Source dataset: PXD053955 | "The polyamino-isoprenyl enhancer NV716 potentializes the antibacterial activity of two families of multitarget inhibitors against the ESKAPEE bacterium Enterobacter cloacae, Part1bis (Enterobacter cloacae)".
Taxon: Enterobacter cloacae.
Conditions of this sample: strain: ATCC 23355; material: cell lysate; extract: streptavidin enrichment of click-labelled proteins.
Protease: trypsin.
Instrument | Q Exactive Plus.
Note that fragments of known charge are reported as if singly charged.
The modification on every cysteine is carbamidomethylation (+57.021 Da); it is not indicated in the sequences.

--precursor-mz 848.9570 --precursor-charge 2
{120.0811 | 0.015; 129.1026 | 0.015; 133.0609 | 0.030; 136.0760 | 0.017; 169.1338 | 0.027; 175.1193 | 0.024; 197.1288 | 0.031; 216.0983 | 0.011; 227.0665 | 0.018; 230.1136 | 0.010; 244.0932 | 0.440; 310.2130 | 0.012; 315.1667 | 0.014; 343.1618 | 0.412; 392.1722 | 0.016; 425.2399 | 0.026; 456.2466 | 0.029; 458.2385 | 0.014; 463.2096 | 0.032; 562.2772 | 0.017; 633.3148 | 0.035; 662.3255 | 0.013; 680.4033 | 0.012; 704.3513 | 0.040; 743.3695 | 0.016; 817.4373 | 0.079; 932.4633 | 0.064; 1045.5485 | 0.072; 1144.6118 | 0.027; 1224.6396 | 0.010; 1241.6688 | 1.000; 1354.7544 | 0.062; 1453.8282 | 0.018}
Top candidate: DQVIPVIDLAAVAGCR, 0.99
Mods: only the fixed ones | Elemental formula: C73H125N21O23S | Theoretical neutral mass: 1695.8978 Da | Precursor error: +1.0 ppm | Intensity explained: 95% | Backbone bonds with an ion: 13 of 15 | Protein match: Chemotaxis protein CheV (HWQ14_12155, A0A7H8UFL8) | Neutral mass: 1695.899 Da
Annotation:
m/z 169.1338: internal-PV-CO
m/z 175.1193: y1+
m/z 197.1288: internal-PV
m/z 216.0983: a2+
m/z 227.0665: b2-NH3+
m/z 244.0932: b2+
m/z 310.2130: internal-VIP
m/z 315.1667: a3+
m/z 343.1618: b3+
m/z 392.1722: y3+
m/z 425.2399: internal-PVID
m/z 456.2466: b4+
m/z 463.2096: y4+
m/z 562.2772: y5+
m/z 633.3148: y6+
m/z 704.3513: y7+
m/z 817.4373: y8+
m/z 932.4633: y9+
m/z 1045.5485: y10+
m/z 1144.6118: y11+
m/z 1224.6396: y12-NH3+
m/z 1241.6688: y12+
m/z 1354.7544: y13+
m/z 1453.8282: y14+